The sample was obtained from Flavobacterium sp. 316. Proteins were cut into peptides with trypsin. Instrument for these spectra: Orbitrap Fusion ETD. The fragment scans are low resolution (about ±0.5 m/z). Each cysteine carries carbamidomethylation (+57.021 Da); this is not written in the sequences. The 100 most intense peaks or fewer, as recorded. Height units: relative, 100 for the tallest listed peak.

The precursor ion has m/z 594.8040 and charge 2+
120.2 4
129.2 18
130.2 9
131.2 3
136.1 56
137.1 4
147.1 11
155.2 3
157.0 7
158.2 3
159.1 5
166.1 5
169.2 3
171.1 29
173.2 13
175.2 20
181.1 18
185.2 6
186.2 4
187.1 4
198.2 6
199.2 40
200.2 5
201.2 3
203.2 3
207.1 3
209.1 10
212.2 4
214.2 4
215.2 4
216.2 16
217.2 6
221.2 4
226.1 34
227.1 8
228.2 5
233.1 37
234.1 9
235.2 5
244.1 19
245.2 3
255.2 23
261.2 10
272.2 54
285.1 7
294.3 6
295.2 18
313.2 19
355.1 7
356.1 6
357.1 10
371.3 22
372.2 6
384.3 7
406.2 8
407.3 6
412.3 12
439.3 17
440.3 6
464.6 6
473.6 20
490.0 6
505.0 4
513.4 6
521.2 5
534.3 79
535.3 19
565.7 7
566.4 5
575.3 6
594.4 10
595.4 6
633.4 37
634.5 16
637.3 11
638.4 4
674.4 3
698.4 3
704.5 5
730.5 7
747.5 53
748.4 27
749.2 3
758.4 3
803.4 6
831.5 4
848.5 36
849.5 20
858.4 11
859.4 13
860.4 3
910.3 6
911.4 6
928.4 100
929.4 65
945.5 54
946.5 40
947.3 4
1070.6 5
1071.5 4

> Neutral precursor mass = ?
Computed: 1187.593 Da. Method: (m/z − 1.00728) × 2.

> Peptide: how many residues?
A total of 10 residues.

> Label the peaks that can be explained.
mz,ion
175.2,y1+
272.2,y2+
371.3,y3+
534.3,y4+
633.4,y5+
747.5,y6+
848.5,y7+
945.5,y8+
473.6,y8++
244.1,b2+
255.2,y2-NH3+
730.5,y6-NH3+
831.5,y7-NH3+
226.1,b2-H2O+
637.3,b6-H2O+
216.2,a2+
313.2,a3+
136.1,Y immonium
372.2,y3+ M+1
535.3,y4+ M+1
634.5,y5+ M+1
748.4,y6+ M+1
849.5,y7+ M+1
946.5,y8+ M+1

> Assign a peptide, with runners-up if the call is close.
ENPTNVYVPR
Probability: 0.99
Not ruled out: none in contention